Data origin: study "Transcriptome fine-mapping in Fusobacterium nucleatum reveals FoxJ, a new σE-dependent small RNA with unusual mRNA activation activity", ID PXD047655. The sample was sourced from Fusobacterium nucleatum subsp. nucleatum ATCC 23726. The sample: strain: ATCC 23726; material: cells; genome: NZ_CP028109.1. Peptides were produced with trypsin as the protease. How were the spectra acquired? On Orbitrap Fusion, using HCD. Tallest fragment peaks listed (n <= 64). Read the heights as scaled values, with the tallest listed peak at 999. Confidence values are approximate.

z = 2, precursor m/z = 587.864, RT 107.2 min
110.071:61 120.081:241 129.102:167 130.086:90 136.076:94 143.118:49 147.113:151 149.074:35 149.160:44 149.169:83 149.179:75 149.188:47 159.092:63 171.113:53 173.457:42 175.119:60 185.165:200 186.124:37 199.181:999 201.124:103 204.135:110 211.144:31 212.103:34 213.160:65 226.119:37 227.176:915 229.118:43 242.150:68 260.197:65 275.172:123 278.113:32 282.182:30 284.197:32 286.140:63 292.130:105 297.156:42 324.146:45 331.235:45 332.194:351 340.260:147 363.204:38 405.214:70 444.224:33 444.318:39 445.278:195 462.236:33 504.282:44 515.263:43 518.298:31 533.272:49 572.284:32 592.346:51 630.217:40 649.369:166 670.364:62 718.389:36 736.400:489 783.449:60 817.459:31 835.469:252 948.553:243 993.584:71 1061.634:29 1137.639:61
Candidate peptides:
1. ILLVSGFLGAGK, probability 99%
Modifications: none | Formula: C56H95N13O14 | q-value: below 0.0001 | Protein: CobW/P47K family protein (HMPREF0397_1388, D5RDV3) | Protein's organism: Fusobacterium nucleatum | Observed mass: 1173.713 Da
Marked peaks: 120.08 [immonium F]; 129.10 [y1-H2O]; 130.09 [y1-NH3]; 143.12 [int. LG-CO]; 147.11 [y1]; 171.11 [int. LG]; 185.17 [int. LV-CO]; 186.12 [y2-H2O]; 199.18 [a2]; 204.14 [y2]; 213.16 [int. LV]; 227.18 [b2]; 242.15 [int. LGA]; 275.17 [y3]; 292.13 [int. SGF]; 332.19 [y4]; 340.26 [b3]; 405.21 [int. SGFL]; 445.28 [y5]; 592.35 [y6]; 649.37 [y7]; 718.39 [y8-H2O]; 736.40 [y8]; 817.46 [y9-H2O]; 835.47 [y9]; 948.55 [y10]; 1061.63 [y11]